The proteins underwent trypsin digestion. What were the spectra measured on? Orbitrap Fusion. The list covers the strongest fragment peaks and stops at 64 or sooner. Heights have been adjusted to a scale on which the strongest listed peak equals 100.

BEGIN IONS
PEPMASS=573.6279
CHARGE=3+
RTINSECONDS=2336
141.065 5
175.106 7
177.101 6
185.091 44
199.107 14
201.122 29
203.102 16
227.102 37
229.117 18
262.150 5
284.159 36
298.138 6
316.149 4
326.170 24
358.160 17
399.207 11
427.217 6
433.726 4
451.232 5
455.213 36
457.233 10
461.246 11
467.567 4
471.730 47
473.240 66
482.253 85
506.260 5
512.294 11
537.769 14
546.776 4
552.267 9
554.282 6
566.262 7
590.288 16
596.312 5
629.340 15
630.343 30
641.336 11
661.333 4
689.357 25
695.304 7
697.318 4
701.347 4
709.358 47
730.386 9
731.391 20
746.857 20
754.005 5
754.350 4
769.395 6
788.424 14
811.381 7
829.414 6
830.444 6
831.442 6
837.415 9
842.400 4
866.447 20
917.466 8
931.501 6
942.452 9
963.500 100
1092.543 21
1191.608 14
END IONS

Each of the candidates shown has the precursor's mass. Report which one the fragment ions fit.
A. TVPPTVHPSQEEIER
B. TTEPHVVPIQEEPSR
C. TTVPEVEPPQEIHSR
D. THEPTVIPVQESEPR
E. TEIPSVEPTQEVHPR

C, TTVPEVEPPQEIHSR. Ion matches (b and y): 1 for A, 3 for B, 15 for C, 1 for D and 8 for E.

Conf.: 0.99
Ion assignments: 175.106 a2, 185.091 b2-H2O, 199.107 internal PE-CO, 201.122 internal TV, 203.102 b2, 227.102 internal PE, 229.117 internal EV, 262.150 y2, 284.159 b3-H2O, 326.170 internal VPE, 358.160 internal EVE, 399.207 y3, 427.217 internal TVPE, 433.726 y7(2+), 455.213 internal PEVE, 473.240 y12(3+), 482.253 y8(2+), 506.260 y13(3+), 512.294 y4, 537.769 y9-H2O(2+), 546.776 y9(2+), 552.267 internal PEVEP, 596.312 y10(2+), 641.336 y5, 709.358 y12(2+), 769.395 y6, 866.447 y7, 963.500 y8, 1092.543 y9, 1191.608 y10